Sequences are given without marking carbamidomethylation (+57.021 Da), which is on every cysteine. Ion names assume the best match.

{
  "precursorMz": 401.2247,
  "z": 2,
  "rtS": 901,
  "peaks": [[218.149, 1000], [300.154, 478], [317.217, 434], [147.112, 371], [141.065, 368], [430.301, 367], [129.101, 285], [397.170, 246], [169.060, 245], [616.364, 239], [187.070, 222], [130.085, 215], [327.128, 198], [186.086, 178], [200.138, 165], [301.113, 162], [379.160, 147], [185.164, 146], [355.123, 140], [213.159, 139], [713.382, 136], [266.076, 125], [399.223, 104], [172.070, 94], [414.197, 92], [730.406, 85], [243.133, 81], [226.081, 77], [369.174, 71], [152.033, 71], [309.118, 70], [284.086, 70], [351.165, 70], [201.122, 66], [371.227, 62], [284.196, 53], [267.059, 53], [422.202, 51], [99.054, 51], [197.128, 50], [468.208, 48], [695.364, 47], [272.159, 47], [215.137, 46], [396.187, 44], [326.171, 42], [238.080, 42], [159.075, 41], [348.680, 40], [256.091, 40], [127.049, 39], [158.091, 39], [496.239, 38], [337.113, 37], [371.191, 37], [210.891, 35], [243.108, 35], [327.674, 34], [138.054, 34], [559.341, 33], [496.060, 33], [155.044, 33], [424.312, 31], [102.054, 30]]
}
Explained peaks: 147.112 is y1, 218.149 is y2, 317.217 is y3, 430.301 is y4, 559.341 is y5, 616.364 is y6, 730.406 is y7, 186.086 is b2, 243.108 is b3, 129.101 is y1-H2O, 130.085 is y1-NH3, 200.138 is y2-H2O, 201.122 is y2-NH3, 713.382 is y7-NH3, 169.060 is b2-NH3, 226.081 is b3-NH3, 355.123 is b4-NH3, 468.208 is b5-NH3, 158.091 is a2, 159.075 is internal GE-CO, 172.070 is internal NG, 185.164 is internal LV-CO, 187.070 is internal GE, 213.159 is internal LV, 215.137 is internal EL-CO, 243.133 is internal EL, 284.196 is internal LVA, 300.154 is internal GEL, 301.113 is internal NGE, 399.223 is internal GELV, 414.197 is internal NGEL, 102.054 is imm E
Interpretation: ANGELVAK, 0.99
Molecular formula: C34H60N10O12
Error: -5.4 ppm
Intensity explained: 71%
Cleavages seen: 7 of 7
Neutral mass: 800.435 Da
Termini: one end was not made by the enzyme

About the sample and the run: Proteins were cut into peptides with trypsin. How were the spectra acquired? On Orbitrap Fusion Lumos, using HCD.